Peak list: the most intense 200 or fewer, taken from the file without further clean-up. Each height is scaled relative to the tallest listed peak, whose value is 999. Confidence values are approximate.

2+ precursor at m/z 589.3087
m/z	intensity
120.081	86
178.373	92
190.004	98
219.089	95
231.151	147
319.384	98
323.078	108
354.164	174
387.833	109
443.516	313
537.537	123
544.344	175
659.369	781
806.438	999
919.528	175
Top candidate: EELFDLVNAK
Confidence in the match: 90%
Formula: C53H84N12O18
Precursor error: +0.2 ppm
Matched intensity: 67%
Measured neutral mass: 1176.603 Da
Order not shown by the fragments: L6-K10
Identified fragments: y5 = 544.344 | y6 = 659.369 | y7 = 806.438 | y8 = 919.528 | b3-H2O = 354.164 | imm(F) = 120.081

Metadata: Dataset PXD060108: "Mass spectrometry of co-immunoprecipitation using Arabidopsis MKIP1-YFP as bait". The sample comes from Arabidopsis thaliana. Sample details: strain: Col-0; extract: anti-YFP co-immunoprecipitate. Peptides were generated by digestion with trypsin. The instrument in this experiment was Q Exactive. Note that fragments of known charge are reported as if singly charged.